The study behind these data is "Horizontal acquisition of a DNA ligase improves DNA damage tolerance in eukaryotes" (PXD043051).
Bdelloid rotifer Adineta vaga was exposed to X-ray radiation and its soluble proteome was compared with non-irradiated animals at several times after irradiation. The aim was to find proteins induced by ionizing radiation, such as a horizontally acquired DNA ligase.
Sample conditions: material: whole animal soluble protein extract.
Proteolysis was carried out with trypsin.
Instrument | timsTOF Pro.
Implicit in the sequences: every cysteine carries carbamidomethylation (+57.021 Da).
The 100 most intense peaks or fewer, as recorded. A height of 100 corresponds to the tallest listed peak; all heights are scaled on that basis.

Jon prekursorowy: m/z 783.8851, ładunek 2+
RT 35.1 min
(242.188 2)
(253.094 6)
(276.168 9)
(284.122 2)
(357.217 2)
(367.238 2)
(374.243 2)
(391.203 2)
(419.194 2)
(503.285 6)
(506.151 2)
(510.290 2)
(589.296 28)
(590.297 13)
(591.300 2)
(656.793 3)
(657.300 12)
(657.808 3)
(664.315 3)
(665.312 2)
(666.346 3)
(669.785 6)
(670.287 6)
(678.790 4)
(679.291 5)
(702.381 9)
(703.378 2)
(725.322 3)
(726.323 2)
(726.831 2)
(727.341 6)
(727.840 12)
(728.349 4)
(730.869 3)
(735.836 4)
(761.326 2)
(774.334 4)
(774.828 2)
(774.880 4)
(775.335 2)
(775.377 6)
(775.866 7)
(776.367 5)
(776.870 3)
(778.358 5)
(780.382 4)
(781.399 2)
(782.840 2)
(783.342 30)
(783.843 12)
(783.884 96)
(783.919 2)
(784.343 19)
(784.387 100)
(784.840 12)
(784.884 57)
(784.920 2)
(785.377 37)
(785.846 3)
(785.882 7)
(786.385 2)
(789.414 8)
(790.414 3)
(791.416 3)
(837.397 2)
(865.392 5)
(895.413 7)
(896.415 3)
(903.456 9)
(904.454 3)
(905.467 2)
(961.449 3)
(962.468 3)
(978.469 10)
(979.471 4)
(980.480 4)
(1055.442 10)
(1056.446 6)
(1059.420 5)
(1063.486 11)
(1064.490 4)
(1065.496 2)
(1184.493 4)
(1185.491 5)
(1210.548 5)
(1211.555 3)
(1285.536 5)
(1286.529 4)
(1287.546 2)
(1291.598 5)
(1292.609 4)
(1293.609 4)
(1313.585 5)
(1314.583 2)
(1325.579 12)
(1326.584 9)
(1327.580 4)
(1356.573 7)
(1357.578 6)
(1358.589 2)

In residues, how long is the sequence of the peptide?
The peptide is 13 residues long.

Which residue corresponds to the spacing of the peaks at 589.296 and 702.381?
The two peaks differ by 113.085; this matches leucine or isoleucine (L/I), residue mass 113.084.

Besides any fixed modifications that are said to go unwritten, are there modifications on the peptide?
Negative.

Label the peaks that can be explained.
- 242.188: b2
- 276.168: y2
- 357.217: b3
- 589.296: y5
- 590.297: y5 M+1
- 591.300: y5 M+2
- 664.315: b5
- 665.312: b5 M+1
- 702.381: y6
- 703.378: y6 M+1
- 727.341: y12++
- 761.326: b6-NH3
- 774.880: precursor-H2O++
- 775.377: precursor-NH3++
- 778.358: b6
- 783.884: precursor++
- 784.387: precursor++ M+1
- 784.884: precursor++ M+2
- 789.414: y7
- 790.414: y7 M+1
- 791.416: y7 M+2
- 837.397: a7
- 865.392: b7
- 903.456: y8
- 904.454: y8 M+1
- 961.449: b8-NH3
- 978.469: b8
- 979.471: b8 M+1
- 980.480: b8 M+2
- 1063.486: y9
- 1064.490: y9 M+1
- 1065.496: y9 M+2
- 1210.548: y10
- 1211.555: y10 M+1
- 1291.598: b11
- 1292.609: b11 M+1
- 1293.609: b11 M+2
- 1325.579: y11
- 1326.584: y11 M+1
- 1327.580: y11 M+2

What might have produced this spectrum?
1. LKDFCNSLPTDTR | 99%
Probably mixed in: VIATECDNYENLK/2 at m/z 784.87, with y3 374.243, y4 503.285, y5 666.346, y7 895.413, y9 1184.493, y10 1285.536, y11 1356.573